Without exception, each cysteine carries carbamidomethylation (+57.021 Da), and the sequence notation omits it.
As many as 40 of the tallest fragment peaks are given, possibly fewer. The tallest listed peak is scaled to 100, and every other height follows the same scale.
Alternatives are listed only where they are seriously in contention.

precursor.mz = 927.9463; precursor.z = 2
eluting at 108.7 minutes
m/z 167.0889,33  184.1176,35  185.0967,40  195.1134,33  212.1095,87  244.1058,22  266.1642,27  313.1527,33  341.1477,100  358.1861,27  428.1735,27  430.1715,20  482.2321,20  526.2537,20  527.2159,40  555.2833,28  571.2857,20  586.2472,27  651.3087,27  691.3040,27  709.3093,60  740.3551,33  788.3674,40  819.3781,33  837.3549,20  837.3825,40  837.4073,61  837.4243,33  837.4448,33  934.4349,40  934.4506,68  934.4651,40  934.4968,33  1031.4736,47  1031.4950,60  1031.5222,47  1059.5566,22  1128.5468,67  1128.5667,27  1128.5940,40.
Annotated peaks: y(6)+ 740.3551; y(7)+ +P 837.4073; y(8)+ +P 934.4651; y(9)+ +P 1031.5222; y(10)+ +P 1128.5667; y(14)-NH3++ 819.3781
Best hit: ISPNEWPPPPPTEEHK 90%
Calculated mass: 1853.8948 Da | Precursor mass error: -9.0 ppm | Share of listed intensity explained: 16% | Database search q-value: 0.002

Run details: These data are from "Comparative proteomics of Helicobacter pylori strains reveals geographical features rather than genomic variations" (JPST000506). The sample: organism: Helicobacter pylori. Protease used: trypsin.